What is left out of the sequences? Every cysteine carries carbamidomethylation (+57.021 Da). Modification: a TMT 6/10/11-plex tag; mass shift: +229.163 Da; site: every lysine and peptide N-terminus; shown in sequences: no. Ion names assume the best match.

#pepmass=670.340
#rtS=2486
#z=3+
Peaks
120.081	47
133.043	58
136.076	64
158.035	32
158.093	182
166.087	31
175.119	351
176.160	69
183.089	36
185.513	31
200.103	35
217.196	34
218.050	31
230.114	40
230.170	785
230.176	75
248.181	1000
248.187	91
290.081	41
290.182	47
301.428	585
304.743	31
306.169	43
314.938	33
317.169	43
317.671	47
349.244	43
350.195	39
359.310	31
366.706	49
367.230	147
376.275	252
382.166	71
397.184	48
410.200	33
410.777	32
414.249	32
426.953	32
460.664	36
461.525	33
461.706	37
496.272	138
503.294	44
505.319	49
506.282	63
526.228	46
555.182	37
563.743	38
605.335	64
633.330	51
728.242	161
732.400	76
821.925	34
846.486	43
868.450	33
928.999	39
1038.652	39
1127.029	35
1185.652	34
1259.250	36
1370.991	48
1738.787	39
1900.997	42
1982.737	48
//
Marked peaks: [(133.043, "immonium C(cam)"), (158.093, "y1-NH3"), (175.119, "y1"), (230.170, "whole tag"), (317.169, "b3^2"), (366.706, "y7^2"), (367.230, "b1"), (397.184, "b4^2"), (414.249, "y4-H2O"), (461.706, "b5^2"), (496.272, "b2"), (503.294, "y5"), (526.228, "b6^2"), (605.335, "a3"), (633.330, "b3"), (732.400, "y7")]
Possible sequences:
* HEHCEELLTQALSGR, confident
Molecular formula: C81[13C]4H138N25[15N]O28S
Cleavages seen: 9 of 14
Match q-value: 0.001
Organism: Mus musculus
Observed mass: 2007.998 Da
Residues the ladder does not order: T9-Q10, A11-G14

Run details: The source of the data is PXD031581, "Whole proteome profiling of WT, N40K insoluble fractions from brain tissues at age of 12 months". The sample derives from Mus musculus. For digestion, trypsin was used. The spectra come from Q Exactive HF, and fragmentation was by HCD.